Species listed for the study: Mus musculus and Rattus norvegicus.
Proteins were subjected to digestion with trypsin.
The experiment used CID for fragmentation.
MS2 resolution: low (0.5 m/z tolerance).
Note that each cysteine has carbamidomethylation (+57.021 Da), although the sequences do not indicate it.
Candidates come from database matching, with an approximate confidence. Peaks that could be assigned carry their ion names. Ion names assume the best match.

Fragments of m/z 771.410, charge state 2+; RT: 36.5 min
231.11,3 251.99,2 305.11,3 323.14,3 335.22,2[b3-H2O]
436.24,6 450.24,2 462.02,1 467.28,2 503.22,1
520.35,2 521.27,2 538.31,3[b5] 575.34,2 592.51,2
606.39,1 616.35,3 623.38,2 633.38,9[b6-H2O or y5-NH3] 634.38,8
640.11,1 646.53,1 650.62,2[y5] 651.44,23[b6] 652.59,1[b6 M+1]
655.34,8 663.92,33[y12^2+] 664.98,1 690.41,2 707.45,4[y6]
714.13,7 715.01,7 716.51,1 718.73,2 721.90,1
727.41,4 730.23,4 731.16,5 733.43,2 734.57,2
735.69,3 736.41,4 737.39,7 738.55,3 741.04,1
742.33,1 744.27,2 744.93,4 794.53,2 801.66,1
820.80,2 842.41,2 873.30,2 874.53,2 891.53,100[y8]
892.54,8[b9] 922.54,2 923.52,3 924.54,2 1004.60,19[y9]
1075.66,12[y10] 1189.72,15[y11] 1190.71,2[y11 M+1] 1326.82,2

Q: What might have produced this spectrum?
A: {"SKHNALPSGSLQFR": "almost certain"}

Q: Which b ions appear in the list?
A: b5, b6 and b9.

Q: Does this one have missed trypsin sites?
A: 1; cleavage was missed after K2.